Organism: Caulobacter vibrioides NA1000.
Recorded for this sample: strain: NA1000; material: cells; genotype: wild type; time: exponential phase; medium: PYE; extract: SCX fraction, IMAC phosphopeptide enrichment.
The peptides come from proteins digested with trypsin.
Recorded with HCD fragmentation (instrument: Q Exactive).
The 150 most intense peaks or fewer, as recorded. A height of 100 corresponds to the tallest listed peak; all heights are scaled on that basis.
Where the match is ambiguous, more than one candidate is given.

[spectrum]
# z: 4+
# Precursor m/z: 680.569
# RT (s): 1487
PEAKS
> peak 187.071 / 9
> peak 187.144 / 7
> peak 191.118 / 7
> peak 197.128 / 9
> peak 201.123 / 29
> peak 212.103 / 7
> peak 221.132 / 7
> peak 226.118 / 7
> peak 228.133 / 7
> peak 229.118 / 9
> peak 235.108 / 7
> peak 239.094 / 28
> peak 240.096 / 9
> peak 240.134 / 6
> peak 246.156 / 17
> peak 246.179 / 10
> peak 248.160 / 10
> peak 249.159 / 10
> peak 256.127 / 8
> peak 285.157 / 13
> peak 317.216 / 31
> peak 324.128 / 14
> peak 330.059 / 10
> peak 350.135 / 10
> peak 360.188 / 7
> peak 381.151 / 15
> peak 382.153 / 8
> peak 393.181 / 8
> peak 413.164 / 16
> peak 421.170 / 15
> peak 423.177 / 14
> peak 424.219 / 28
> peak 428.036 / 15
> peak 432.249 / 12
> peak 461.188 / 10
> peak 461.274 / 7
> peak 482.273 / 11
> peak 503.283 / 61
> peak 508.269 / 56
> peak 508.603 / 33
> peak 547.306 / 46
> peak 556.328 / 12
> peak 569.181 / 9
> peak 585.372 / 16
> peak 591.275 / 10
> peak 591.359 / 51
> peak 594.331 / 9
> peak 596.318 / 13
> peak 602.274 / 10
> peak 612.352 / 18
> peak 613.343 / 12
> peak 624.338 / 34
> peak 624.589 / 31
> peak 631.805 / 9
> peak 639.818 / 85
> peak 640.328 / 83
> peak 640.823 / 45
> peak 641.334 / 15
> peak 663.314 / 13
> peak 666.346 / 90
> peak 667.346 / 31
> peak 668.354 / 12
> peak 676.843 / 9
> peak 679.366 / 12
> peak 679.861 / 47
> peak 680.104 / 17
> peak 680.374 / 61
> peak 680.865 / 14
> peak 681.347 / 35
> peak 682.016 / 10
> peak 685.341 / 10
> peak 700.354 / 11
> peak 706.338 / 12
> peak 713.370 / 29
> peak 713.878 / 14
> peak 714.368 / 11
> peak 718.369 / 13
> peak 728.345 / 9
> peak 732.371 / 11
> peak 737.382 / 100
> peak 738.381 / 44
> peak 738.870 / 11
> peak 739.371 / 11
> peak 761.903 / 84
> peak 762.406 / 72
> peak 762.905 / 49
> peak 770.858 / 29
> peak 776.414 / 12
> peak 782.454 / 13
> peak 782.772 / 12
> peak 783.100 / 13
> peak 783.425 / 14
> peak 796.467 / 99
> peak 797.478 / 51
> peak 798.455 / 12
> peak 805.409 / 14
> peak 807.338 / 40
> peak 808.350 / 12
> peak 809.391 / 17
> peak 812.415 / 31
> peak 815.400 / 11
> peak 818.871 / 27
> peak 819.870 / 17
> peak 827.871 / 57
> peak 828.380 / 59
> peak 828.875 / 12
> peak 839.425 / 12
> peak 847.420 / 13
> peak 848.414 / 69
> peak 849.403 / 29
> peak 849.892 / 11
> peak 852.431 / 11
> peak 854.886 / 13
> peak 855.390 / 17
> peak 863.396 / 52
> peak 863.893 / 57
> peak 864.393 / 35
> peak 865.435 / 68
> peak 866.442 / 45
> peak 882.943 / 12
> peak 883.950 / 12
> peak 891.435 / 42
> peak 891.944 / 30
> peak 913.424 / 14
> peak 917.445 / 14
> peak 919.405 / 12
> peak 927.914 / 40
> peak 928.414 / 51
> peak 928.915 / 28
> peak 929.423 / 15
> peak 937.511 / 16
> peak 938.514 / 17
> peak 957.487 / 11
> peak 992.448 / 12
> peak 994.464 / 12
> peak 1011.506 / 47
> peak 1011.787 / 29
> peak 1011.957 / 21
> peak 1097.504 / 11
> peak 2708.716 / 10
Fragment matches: 246.18 is y2 +VK; 317.22 is y3 +A; 432.25 is y4 +D; 503.28 is y5 +A; 666.35 is y6 +Y; 737.38 is y7 +A; 865.44 is y8 +Q; 994.46 is y9 +E; 891.44 is y16++; 187.07 is b2 +AD; 324.13 is b3 +H; 381.15 is b4 +G; 807.34 is b9; 706.34 is b14++; 770.86 is b15++ +E; 827.87 is b16++ +N; 863.40 is b17++ +A; 927.91 is b18++ +E; 360.19 is y7-H2O++; 847.42 is y8-H2O; 848.41 is y8-NH3; 424.22 is y8-H2O++; 882.94 is y16-NH3++; 461.19 is b10-NH3++; 818.87 is b16-H2O++; 854.89 is b17-NH3++; 919.41 is b18-NH3++; 256.13 is internal-PSA; 350.14 is internal-YAD; 421.17 is internal-AYAD; 382.15 is b4 isotope; 667.35 is y6 isotope; 668.35 is y6 2nd isotope; 738.38 is y7 isotope; 828.38 is b16++ isotope; 828.88 is b16++ 2nd isotope; 855.39 is b17-NH3++ isotope; 863.89 is b17++ isotope; 864.39 is b17++ 2nd isotope; 866.44 is y8 isotope; 891.94 is y16++ isotope; 928.41 is b18++ isotope; 928.92 is b18++ 2nd isotope; 929.42 is b18++ 3rd isotope
Candidate: ADHGPSANGMAFRVENAEQAYADAVK, 99%
Modifications: none
Formula: C115H175N35O40S
Matched intensity: 40%
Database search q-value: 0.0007
Protein match: 4-hydroxyphenylpyruvate dioxygenase (CCNA_02616, A0A0H3CB33)
Precursor neutral mass: 2718.247 Da
Stretches of unproven order: A1-D2, P5-G9, A11-V14, V25-K26